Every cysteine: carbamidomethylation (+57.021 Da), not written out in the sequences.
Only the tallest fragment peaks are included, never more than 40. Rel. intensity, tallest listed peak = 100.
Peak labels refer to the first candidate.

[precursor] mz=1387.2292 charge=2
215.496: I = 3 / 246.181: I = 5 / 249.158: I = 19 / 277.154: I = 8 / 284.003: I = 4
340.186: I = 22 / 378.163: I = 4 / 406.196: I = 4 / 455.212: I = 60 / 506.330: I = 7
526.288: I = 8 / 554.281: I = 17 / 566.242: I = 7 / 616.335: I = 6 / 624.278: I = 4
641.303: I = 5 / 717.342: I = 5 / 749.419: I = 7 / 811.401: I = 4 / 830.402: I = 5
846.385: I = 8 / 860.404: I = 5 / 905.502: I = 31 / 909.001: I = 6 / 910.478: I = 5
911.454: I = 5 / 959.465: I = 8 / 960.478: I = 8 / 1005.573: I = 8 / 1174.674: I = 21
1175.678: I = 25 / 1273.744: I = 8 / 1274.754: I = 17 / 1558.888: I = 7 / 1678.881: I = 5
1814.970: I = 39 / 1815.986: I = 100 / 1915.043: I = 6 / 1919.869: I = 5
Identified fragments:
246.181  y2+
506.330  y4+
749.419  y6+
905.502  y8+
1174.674  y11+
1273.744  y12+
1814.970  y17+
277.154  b2+
406.196  b3+
616.335  b5+
860.404  b7+
959.465  b8+
249.158  a2+
340.186  int IEP
455.212  int PIED
554.281  int PIEDV
641.303  int PCGNIV
1175.678  y11+ M+1
Hits:
#1 YIEPIEDVPCGNIVGLVGVDQFLVK | 0.90
Mass error: +1.1 ppm; Backbone bonds with an ion: 11 of 24; From protein: Tr-type G domain-containing protein (TRIADDRAFT_37398, B3RSP1); Residues: 427-451

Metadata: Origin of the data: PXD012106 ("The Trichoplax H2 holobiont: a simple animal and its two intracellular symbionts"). The biological material was derived from Trichoplax sp. H2. Digestion enzyme: trypsin. Acquired on Q Exactive with HCD.